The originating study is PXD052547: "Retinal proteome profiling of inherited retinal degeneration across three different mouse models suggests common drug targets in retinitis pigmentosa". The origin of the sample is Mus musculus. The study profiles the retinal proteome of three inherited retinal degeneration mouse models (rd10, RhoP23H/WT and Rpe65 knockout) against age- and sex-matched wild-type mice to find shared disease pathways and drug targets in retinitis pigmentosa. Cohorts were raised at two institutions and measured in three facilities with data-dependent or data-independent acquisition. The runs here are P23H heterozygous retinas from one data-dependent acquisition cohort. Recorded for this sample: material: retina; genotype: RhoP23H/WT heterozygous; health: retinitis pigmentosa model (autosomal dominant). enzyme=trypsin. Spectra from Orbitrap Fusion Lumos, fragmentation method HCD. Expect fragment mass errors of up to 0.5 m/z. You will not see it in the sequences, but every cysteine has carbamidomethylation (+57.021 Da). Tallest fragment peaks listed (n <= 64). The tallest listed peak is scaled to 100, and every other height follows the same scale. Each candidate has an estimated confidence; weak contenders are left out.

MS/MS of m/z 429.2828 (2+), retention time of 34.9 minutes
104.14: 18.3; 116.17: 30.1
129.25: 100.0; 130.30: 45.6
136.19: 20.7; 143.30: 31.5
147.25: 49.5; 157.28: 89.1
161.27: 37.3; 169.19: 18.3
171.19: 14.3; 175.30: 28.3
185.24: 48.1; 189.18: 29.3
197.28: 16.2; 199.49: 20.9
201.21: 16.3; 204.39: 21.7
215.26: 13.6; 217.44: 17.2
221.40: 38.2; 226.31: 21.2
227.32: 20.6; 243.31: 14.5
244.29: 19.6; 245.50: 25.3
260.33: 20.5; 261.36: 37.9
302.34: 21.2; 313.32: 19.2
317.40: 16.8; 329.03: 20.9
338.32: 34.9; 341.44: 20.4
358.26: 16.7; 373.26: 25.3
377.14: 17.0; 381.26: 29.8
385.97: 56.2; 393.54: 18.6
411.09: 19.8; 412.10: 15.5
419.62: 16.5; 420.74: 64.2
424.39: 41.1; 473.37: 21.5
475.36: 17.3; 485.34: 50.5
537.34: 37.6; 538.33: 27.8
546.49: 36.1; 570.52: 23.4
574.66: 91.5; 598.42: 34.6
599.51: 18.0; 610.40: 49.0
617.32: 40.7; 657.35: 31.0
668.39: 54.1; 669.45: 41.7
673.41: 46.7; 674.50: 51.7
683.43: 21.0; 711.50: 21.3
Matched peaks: 129.25 is a1, 147.25 is y1, 243.31 is y2-NH3 or b4^2, 260.33 is y2, 373.26 is y3, 381.26 is b3-NH3, 420.74 is parent-H2O^2, 485.34 is b4, 598.42 is b5, 599.51 is b5+i, 711.50 is b6
Top candidate: RLQSIIK, 0.60; or other, 0.40
Neutral mass: 856.551 Da